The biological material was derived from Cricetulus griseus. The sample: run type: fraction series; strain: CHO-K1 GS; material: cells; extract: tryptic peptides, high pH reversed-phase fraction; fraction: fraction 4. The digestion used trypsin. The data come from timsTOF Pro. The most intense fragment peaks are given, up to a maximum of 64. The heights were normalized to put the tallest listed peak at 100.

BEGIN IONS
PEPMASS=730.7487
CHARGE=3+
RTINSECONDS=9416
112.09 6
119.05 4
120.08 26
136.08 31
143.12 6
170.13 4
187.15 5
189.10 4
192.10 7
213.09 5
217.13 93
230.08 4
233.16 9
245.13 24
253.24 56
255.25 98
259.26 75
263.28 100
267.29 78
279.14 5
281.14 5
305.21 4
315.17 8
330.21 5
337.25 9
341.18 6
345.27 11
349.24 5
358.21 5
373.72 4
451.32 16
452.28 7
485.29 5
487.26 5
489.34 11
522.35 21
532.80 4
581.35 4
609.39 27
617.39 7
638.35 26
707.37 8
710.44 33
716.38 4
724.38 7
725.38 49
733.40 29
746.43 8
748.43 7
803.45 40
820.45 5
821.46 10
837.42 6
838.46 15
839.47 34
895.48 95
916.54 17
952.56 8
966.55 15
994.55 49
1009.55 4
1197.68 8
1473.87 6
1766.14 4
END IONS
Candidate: (tmtpro)-FADSLGVPFLETSAK(tmtpro)
Assignment confidence: 0.99
Calculated monoisotopic mass: 2189.2229 Da; Share of listed intensity explained: 35%; Backbone bonds with an ion: 12 of 14; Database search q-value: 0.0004; Neutral mass: 2189.224 Da; Cleavage: one end was not made by the enzyme; Order not fixed by the main ion series: A2-D3, P8-F9
Fragment annotation: 120.08 -> imm. F, 305.21 -> tag ion, 358.21 -> internal-PFL, 451.32 -> y1, 452.28 -> b1, 487.26 -> internal-PFLE, 522.35 -> y2, 609.39 -> y3, 638.35 -> b3, 707.37 -> b4-H2O, 710.44 -> y4, 725.38 -> b4, 820.45 -> b5-H2O, 821.46 -> y5-H2O, 838.46 -> b5, 839.47 -> y5, 895.48 -> b6, 952.56 -> y6, 966.55 -> a7, 994.55 -> b7